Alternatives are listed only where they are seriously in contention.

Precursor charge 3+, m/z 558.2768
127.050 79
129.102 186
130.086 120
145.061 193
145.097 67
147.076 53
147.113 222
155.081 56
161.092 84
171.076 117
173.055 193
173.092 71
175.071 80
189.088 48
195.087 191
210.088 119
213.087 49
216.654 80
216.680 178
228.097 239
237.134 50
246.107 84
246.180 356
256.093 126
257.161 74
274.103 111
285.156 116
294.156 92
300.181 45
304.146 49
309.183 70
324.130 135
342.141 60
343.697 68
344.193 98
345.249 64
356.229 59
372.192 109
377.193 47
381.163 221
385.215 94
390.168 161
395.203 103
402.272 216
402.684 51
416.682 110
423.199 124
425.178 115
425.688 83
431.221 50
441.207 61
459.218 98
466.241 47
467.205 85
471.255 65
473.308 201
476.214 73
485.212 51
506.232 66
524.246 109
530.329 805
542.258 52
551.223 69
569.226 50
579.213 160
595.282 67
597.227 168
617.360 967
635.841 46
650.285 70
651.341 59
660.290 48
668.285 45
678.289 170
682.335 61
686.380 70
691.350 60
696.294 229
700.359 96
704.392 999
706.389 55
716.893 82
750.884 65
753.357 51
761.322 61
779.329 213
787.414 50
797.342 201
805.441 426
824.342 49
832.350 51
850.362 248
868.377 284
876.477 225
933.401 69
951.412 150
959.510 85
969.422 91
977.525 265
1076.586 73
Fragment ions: 704.392 is y8 | 617.360 is y7 | 530.329 is y6 | 805.441 is y9 | 246.180 is y2 | 868.377 is b9 | 977.525 is y11 | 850.362 is b9-H2O | 696.294 is b7 | 876.477 is y10 | 147.113 is y1 | 402.272 is y4 | 779.329 is b8-H2O | 473.308 is y5 | 797.342 is b8 | 145.061 is a2 | 173.055 is b2 | 195.087 is internal-GH | 129.102 is y1-H2O | 678.289 is b7-H2O | 597.227 is b6 | 390.168 is b8-H2O^2+ | 579.213 is b6-H2O | 951.412 is b10-H2O | 324.130 is internal-EGH | 256.093 is b3-H2O | 423.199 is internal-EGHV | 130.086 is y1-NH3 | 171.076 is internal-TS-H2O | 285.156 is internal-GAGV | 425.178 is internal-TEGH | 274.103 is b3 | 395.203 is internal-GHVT | 700.359 is y15^2+ | 294.156 is internal-GHV | 969.422 is b10 | 959.510 is y11-H2O | 246.107 is a3 | 161.092 is internal-TS-CO | 425.688 is b9-H2O^2+ | 175.071 is internal-SS | 476.214 is b10-H2O^2+ | 1076.586 is y12 | 173.092 is internal-TA | 686.380 is y8-H2O | 309.183 is y7^2+ | 343.697 is y8-H2O^2+ | 145.097 is internal-TA-CO | 750.884 is y16^2+ | 345.249 is y3 | 691.350 is y15-H2O^2+ | 155.081 is internal-TA-H2O | 147.076 is internal-SS-CO | 485.212 is b10^2+ | 569.226 is a6 | 237.134 is internal-HV | 189.088 is internal-TS | 635.841 is y14^2+ | 300.181 is y7-H2O^2+
Putative peptide: DGTEGHVTATSSGAGVVK (confident, 99%)
Modified residues: none
Elemental formula: C68H113N21O28
Calculated monoisotopic mass: 1671.8064 Da
Mass error: +1.3 ppm
Bonds covered: 15 of 17
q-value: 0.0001
Neutral mass: 1671.809 Da
Order taken from the database: D1-G2, G5-H6

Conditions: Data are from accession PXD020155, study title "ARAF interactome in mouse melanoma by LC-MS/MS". The sample analysed here came from Mus musculus. Sample conditions: strain: NRAS-mutated mouse melanoma cells; material: cultured melanoma cells; medium: HAM F-12 with 10% fetal bovine serum; extract: anti-ARAF immunoprecipitation, on-bead tryptic digest. Digestion was done with trypsin. The mass spectrometer used was Q Exactive HF-X, with HCD as the fragmentation method.